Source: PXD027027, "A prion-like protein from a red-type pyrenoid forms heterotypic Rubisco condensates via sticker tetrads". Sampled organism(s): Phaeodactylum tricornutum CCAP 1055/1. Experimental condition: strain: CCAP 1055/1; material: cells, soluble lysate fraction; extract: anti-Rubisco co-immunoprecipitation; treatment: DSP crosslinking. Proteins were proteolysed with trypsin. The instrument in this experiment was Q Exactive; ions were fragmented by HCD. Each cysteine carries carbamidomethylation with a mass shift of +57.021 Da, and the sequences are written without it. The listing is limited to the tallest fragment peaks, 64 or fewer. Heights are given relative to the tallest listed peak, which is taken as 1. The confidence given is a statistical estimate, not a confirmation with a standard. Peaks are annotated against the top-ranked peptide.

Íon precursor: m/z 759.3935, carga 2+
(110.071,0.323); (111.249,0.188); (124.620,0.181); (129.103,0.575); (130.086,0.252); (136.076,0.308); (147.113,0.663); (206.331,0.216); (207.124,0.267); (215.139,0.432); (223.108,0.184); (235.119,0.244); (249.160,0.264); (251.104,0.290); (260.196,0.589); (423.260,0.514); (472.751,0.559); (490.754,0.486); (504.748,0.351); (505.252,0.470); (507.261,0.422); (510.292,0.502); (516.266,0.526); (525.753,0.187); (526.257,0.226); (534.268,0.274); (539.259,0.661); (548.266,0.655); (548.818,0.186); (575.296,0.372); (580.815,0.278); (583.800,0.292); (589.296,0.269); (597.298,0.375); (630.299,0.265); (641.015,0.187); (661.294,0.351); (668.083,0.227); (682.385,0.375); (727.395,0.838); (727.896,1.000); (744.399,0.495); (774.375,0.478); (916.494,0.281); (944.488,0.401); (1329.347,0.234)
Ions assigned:
147.113  y(1)
260.196  y(2)
423.260  y(3)
510.292  y(4)
744.399  y(6)
580.815  y(9) 2+
661.294  b(5)
774.375  b(6)
504.748  b(8) 2+
548.266  b(9) 2+
129.103  y(1)-H2O
130.086  y(1)-NH3
548.818  y(9)-CH4SO 2+
597.298  b(5)-CH4SO
944.488  b(8)-CH4SO
539.259  b(9)-H2O 2+
215.139  a(2)
727.395  precursor-CH4SO 2+
110.071  Imm-H
136.076  Imm-Y
727.896  precursor-CH4SO 2+ M+1
Hits: {"LEDM[Oxidation]RIPHSYLK": "confident, 99%"}
PTMs: oxidation on M4 | Molecular formula: C67H108N18O20S | Calculated monoisotopic mass: 1516.7708 Da | Precursor mass error: +1.1 ppm | Intensity explained: 58% | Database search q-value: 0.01 | Measured neutral mass: 1516.772 Da | Stretches of unproven order: L1-D3, M4-R5, P7-H8